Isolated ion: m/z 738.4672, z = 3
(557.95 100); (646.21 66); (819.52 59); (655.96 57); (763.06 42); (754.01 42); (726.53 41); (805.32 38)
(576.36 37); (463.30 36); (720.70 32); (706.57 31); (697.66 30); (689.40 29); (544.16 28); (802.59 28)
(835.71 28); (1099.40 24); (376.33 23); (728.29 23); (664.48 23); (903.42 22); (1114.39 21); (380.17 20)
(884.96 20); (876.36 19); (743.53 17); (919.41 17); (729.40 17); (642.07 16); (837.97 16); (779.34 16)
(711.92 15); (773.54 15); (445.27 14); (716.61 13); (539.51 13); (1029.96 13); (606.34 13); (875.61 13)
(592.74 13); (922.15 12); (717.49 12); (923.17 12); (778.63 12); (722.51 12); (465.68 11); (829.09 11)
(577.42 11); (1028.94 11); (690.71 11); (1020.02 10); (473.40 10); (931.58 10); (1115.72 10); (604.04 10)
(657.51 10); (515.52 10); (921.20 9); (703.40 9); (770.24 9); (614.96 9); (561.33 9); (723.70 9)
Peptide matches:
- [TMT6plex]-K[TMT6plex]GDNLQPVTLILSK[TMT6plex] (high, 99%)
Modified residues: a TMT 6/10/11-plex tag on the N-terminus, a TMT 6/10/11-plex tag on K1 and a TMT 6/10/11-plex tag on K14 | Elemental formula: C92[13C]12H180N21[15N]3O27 | Calculated monoisotopic mass: 2212.3763 Da | Error: +1.5 ppm | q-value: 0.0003 | Source protein: Protein TASOR 2 (TASOR2, Q5VWN6) | Location: 1360-1373 | Observed mass: 2212.380 Da
What each peak is:
376.33 → y1
463.30 → y2
576.36 → y3
689.40 → y4
802.59 → y5
903.42 → y6
728.29 → y11++
380.17 → b3++
557.95 → b6++
606.34 → b7++
655.96 → b8++
706.57 → b9++
763.06 → b10++
819.52 → b11++
445.27 → y2-H2O
754.01 → b10-H2O++
577.42 → y3 M+1

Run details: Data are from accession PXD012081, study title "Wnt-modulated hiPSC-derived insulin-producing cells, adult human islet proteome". Derived from Homo sapiens. Recorded for this sample: run type: fraction series; material: hiPSC-derived pancreatic endocrine cells and adult pancreatic islets (mixed in TMT pool); extract: basic pH reversed-phase peptide fraction. Cleaved with trypsin. Mass spectrometer Orbitrap Fusion, fragmentation CID. MS2 resolution: low (0.5 m/z tolerance).